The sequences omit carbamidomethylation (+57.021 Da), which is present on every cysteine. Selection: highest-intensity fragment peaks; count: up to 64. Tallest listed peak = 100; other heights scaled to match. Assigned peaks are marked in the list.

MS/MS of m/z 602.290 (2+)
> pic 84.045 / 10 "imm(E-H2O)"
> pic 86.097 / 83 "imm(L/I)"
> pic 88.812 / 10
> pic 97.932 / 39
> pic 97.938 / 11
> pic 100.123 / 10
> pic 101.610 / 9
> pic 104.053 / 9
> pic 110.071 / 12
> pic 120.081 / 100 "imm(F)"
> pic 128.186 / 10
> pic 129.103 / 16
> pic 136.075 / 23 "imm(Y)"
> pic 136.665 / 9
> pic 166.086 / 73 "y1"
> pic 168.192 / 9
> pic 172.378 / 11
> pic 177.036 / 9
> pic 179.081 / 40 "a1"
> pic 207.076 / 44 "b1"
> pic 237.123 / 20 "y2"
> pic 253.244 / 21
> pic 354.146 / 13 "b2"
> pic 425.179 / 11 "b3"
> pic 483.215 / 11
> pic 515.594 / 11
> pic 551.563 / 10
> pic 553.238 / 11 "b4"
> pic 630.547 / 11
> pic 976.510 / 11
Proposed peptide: [Carbamyl]-YFAQEALTAF - 90%
PTMs: carbamylation on the N-terminus; Chemical formula: C57H78N12O17; Explained intensity: 64%; Cleavages seen: 6 of 9; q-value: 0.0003; Source protein: Phosphatase PP2A regulatory subunit A/Splicing factor 3B subunit 1-like HEAT repeat domain-containing protein (NEMVEDRAFT_v1g237453, A7SRI7); Position in protein: 577-586; Measured neutral mass: 1202.565 Da

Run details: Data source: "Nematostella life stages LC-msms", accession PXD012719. The sample analysed here came from Nematostella vectensis. Digested with trypsin. Setup: Q Exactive, HCD.